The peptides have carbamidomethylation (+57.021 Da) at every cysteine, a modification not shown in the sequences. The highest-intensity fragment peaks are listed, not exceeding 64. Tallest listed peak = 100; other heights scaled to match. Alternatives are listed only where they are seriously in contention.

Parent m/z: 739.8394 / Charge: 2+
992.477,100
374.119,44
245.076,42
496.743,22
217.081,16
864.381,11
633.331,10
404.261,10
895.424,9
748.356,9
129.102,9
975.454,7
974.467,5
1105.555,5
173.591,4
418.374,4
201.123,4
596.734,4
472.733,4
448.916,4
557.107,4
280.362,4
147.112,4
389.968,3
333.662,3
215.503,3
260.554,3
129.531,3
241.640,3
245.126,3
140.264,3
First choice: DEELPFDNDRTK
Confidence: high
Modifications: none | Calculated mass: 1477.6685 Da | Residues whose order the peaks leave open: D1-E2, N8-D9, R10-T11
Peaks accounted for: 147.112 (y1), 404.261 (y3), 633.331 (y5), 748.356 (y6), 895.424 (y7), 992.477 (y8), 496.743 (y8^2), 1105.555 (y9), 245.076 (b2), 374.119 (b3), 129.102 (y1-H2O), 974.467 (y8-H2O), 975.454 (y8-NH3), 217.081 (a2), 245.126 (int(PF))

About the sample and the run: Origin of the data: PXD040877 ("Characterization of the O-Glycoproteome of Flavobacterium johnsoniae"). Organism of origin: Flavobacterium johnsoniae UW101. Sample details: strain: UW101; extract: SDS-PAGE gel bands, trypsin digest. Peptides were produced with trypsin as the protease. The measurements were made on Orbitrap Fusion Lumos.